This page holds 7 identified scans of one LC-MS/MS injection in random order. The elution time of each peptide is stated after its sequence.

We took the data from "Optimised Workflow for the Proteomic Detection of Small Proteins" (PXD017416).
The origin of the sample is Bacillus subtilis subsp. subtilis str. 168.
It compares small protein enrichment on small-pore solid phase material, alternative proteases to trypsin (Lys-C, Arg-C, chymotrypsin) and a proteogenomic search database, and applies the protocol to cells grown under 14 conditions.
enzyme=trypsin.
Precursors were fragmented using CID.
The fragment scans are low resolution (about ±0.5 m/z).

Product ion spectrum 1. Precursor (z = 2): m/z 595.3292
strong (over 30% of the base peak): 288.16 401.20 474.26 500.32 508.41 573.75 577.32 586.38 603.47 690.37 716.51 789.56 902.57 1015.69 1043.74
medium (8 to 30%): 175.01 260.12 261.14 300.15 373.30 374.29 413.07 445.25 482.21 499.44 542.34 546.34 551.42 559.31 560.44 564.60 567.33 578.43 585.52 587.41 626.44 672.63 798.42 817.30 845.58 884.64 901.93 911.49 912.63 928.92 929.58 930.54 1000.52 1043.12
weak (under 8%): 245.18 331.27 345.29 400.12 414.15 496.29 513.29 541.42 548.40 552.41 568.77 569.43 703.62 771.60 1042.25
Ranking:
1. [+43.0058]-MLGEIETLLK (prob. 85%)
2. another sequence or form (prob. 15%)
Peaks accounted for:
- 373.30: y(3)
- 603.47: y(5)
- 716.51: y(6)
- 845.58: y(7)
- 902.57: y(8)
- 1015.69: y(9)
- 508.41: y(9) 2+
- 175.01: b(1)
- 288.16: b(2)
- 345.29: b(3)
- 474.26: b(4)
- 817.30: b(7)
- 930.54: b(8)
- 1043.74: b(9)
- 569.43: b(5)-H2O
- 559.31: a(5)
- 260.12: a(2) or y(2)
- 586.38: precursor-H2O 2+
Eluted at 152.4 min

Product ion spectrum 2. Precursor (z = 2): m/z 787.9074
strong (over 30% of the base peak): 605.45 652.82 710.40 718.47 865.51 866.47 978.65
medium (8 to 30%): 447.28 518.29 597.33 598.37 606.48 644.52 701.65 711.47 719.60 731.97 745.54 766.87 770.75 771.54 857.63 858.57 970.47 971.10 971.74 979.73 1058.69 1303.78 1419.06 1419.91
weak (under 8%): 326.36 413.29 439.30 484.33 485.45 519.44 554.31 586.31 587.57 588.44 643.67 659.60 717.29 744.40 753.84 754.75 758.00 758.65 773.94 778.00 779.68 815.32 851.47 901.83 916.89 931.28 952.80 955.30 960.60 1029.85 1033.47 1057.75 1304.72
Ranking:
1. [+43.0058]-IDPDILFISANEGK (prob. 90%)
Peaks accounted for:
- 447.28: y(4)
- 518.29: y(5)
- 605.45: y(6)
- 718.47: y(7)
- 865.51: y(8)
- 978.65: y(9)
- 1303.78: y(12)
- 652.82: y(12) 2+
- 484.33: b(4)
- 597.33: b(5)
- 710.40: b(6)
- 857.63: b(7)
- 970.47: b(8)
- 1057.75: b(9)
- 960.60: y(9)-H2O
- 519.44: y(5) M+1
- 598.37: b(5) M+1
- 606.48: y(6) M+1
- 711.47: b(6) M+1
- 719.60: y(7) M+1
- 858.57: b(7) M+1
- 979.73: y(9) M+1
- 1304.72: y(12) M+1
Eluted at 148.9 min

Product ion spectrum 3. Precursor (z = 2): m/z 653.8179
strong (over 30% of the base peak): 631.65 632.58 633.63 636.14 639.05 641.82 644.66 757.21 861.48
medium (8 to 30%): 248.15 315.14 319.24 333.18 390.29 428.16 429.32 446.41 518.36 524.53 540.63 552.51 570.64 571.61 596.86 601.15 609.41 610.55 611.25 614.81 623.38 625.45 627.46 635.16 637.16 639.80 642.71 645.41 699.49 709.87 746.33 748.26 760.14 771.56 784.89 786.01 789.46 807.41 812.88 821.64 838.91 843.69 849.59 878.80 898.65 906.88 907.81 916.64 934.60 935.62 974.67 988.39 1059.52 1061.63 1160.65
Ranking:
1. [+43.0058]-AMSLDDLQAATK (prob. 85%)
2. another sequence or form (prob. 15%)
Peaks accounted for:
- 248.15: y(2)
- 319.24: y(3)
- 390.29: y(4)
- 518.36: y(5)
- 631.65: y(6)
- 746.33: y(7)
- 861.48: y(8)
- 974.67: y(9)
- 1061.63: y(10)
- 596.86: y(11) 2+
- 333.18: b(3)
- 789.46: b(7)
- 988.39: b(9)
- 1059.52: b(10)
- 1160.65: b(11)
- 315.14: b(3)-H2O
- 428.16: b(4)-H2O
- 644.66: precursor-H2O 2+
Eluted at 103.7 min

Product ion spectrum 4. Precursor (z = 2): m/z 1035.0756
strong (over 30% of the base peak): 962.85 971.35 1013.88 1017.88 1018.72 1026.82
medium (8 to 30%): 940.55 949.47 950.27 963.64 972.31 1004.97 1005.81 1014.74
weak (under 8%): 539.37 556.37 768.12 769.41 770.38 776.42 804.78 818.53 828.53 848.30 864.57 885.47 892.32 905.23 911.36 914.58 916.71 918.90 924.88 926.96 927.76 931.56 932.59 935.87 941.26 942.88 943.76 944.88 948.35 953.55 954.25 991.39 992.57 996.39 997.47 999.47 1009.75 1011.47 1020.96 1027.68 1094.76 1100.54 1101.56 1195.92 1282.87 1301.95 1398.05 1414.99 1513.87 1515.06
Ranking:
1. [+43.0058]-ENIRVNSISAGPIRTLSAK (prob. 90%)
Peaks accounted for:
- 942.88: y(9)
- 1013.88: y(10)
- 1414.99: y(14)
- 1513.87: y(15)
- 892.32: y(17) 2+
- 949.47: y(18) 2+
- 556.37: b(4)
- 769.41: b(6)
- 1398.05: y(14)-NH3
- 539.37: b(4)-NH3
- 828.53: a(7)
- 943.76: y(9) M+1
- 1014.74: y(10) M+1
- 1515.06: y(15) M+1
Eluted at 75.4 min

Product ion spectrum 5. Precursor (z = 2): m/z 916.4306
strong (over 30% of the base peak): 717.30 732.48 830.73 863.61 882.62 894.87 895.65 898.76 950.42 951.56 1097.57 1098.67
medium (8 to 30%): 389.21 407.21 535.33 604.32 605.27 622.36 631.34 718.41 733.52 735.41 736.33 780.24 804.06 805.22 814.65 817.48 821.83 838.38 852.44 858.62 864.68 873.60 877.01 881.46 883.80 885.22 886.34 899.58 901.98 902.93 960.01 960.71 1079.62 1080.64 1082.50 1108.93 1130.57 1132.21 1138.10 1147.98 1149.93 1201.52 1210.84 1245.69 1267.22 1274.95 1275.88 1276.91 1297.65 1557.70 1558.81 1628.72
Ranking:
1. [+43.0058]-ESFQSIFSMTNEIAGK (prob. 85%)
2. another sequence or form (prob. 15%)
Peaks accounted for:
- 631.34: y(6)
- 732.48: y(7)
- 863.61: y(8)
- 950.42: y(9)
- 1097.57: y(10)
- 1210.84: y(11)
- 830.73: y(15) 2+
- 407.21: b(3)
- 535.33: b(4)
- 622.36: b(5)
- 735.41: b(6)
- 882.62: b(7)
- 1201.52: b(10)
- 1557.70: b(13)
- 1628.72: b(14)
- 1079.62: y(10)-H2O
- 1080.64: y(10)-NH3
- 389.21: b(3)-H2O
- 604.32: b(5)-H2O
- 717.30: b(6)-H2O
- 1082.50: b(9)-H2O
- 1297.65: y(12) or b(11)-H2O
- 733.52: y(7) M+1
- 864.68: y(8) M+1
- 883.80: b(7) M+1
- 951.56: y(9) M+1
- 1098.67: y(10) M+1
- 1558.81: b(13) M+1
Eluted at 147.7 min

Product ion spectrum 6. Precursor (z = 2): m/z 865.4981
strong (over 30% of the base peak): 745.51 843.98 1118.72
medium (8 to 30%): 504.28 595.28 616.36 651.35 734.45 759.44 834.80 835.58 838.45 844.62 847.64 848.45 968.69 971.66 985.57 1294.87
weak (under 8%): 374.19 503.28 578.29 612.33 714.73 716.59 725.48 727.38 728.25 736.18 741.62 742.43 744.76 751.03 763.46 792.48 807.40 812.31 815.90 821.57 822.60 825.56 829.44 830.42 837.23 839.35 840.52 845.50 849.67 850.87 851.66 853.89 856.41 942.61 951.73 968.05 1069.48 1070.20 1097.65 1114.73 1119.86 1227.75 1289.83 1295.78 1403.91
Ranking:
1. VLNNK[+43.0058]FLIELENLK (prob. 90%)
Peaks accounted for:
- 374.19: y(3)
- 503.28: y(4)
- 616.36: y(5)
- 745.51: y(6)
- 971.66: y(8)
- 1118.72: y(9)
- 1289.83: y(10)
- 1403.91: y(11)
- 612.33: b(5)
- 759.44: b(6)
- 985.57: b(8)
- 1114.73: b(9)
- 1227.75: b(10)
- 727.38: y(6)-H2O
- 595.28: b(5)-NH3
- 742.43: b(6)-NH3
- 968.69: b(8)-NH3
- 1097.65: b(9)-NH3
- 728.25: y(6)-H2O M+1
- 1119.86: y(9) M+1
Eluted at 128.6 min

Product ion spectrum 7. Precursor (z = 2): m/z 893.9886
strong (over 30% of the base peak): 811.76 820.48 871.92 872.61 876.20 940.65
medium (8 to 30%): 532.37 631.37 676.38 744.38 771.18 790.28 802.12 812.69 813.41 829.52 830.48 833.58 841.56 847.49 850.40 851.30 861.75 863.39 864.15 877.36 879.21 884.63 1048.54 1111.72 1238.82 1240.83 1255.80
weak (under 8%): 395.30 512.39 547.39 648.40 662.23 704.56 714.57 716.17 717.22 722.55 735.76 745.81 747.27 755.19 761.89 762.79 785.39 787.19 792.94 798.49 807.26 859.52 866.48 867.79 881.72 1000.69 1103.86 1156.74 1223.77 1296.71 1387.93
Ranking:
1. LANTFEK[+43.0058]PVLVREVE (prob. 90%)
Peaks accounted for:
- 532.37: y(4)
- 631.37: y(5)
- 744.38: y(6)
- 940.65: y(8)
- 1111.72: y(9)
- 1240.83: y(10)
- 1387.93: y(11)
- 802.12: y(13) 2+
- 547.39: b(5)
- 676.38: b(6)
- 847.49: b(7)
- 1156.74: b(10)
- 1255.80: b(11)
- 771.18: b(13) 2+
- 820.48: b(14) 2+
- 1223.77: y(10)-NH3
- 829.52: b(7)-H2O
- 830.48: b(7)-NH3
- 1238.82: b(11)-NH3
- 811.76: b(14)-H2O 2+
- 648.40: a(6)
Eluted at 99.0 min